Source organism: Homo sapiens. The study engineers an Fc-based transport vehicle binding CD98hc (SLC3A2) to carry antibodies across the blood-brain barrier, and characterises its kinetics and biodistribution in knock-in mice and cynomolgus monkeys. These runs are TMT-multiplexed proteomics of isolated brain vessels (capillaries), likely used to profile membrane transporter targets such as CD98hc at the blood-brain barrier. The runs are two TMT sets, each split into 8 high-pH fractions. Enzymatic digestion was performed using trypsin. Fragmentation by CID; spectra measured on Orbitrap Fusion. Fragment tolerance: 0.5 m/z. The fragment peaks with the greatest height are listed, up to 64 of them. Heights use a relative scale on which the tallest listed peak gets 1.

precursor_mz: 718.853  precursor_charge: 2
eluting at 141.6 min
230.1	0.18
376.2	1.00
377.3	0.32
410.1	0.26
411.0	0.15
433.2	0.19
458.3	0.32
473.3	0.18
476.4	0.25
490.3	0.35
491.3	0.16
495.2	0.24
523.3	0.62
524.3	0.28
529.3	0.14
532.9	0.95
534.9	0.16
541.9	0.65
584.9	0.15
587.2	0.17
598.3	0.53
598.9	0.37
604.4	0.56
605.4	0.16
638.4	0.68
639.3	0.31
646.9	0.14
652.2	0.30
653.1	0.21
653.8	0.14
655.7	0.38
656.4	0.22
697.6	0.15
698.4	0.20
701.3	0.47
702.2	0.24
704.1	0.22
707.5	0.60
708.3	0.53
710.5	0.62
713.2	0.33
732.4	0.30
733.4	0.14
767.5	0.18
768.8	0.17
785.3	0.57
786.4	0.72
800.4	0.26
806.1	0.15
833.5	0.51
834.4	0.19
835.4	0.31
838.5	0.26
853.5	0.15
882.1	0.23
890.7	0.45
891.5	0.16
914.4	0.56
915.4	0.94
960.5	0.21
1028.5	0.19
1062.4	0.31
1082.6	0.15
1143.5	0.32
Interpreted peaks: 376.2 -> y1 +K[+229.1629] | 638.4 -> y3 +DF | 785.3 -> y4 +F | 914.4 -> y5 +E | 410.1 -> b3 +YMD | 652.2 -> b5 +IE | 495.2 -> a4 | 523.3 -> y2 or b4 | 377.3 -> y1 M+1 | 639.3 -> y3 M+1
Match: YMDIEFDFK[+229.1629] (confidence 99%)
PTMs: a TMT 6/10/11-plex tag on K9
Formula: C65[13C]4H98N11[15N]O19S
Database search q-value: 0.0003
Neutral mass: 1435.691 Da